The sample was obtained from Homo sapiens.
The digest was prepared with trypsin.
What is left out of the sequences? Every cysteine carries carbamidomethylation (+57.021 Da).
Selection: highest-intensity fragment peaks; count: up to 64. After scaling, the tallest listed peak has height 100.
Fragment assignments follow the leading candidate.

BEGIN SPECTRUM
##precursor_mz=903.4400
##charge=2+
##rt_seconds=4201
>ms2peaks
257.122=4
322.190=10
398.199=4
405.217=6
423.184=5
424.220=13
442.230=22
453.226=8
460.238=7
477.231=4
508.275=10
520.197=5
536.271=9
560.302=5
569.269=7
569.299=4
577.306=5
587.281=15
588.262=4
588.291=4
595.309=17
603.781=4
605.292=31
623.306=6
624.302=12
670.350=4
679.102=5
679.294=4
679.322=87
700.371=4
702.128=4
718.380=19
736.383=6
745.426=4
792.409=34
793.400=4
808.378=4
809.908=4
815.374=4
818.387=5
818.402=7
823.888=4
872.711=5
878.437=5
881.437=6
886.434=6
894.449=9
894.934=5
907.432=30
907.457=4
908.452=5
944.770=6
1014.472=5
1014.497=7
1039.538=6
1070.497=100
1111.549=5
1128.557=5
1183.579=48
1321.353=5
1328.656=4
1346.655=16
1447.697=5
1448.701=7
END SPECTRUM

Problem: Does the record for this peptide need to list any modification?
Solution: None.

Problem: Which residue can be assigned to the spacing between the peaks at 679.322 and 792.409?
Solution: Spacing 113.087 -> leucine or isoleucine (L/I), residue mass 113.084.

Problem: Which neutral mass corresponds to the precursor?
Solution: 1804.865 Da. Working: subtract the proton mass 1.00728 from the m/z, then multiply by 2.

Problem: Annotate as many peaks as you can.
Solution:
322.190 → y2
423.184 → GTTY internal
442.230 → b5-H2O
453.226 → y3
460.238 → b5
595.309 → a6
605.292 → b6-H2O
623.306 → b6
679.322 → y5
718.380 → b7-H2O
736.383 → b7
792.409 → y6
881.437 → b8-H2O
894.449 → parent-H2O²⁺
894.934 → parent-NH3²⁺
907.432 → y7
1014.472 → b9
1070.497 → y8
1183.579 → y9
1328.656 → y10-H2O
1346.655 → y10
1447.697 → y11
1448.701 → y11 13C

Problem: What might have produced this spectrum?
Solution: SLGTTYIYDIPEMFR
How sure: firm

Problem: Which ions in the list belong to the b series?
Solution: b5, b6, b7 and b9.

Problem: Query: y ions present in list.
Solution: y2, y3, y5, y6, y7, y8, y9, y10 and y11.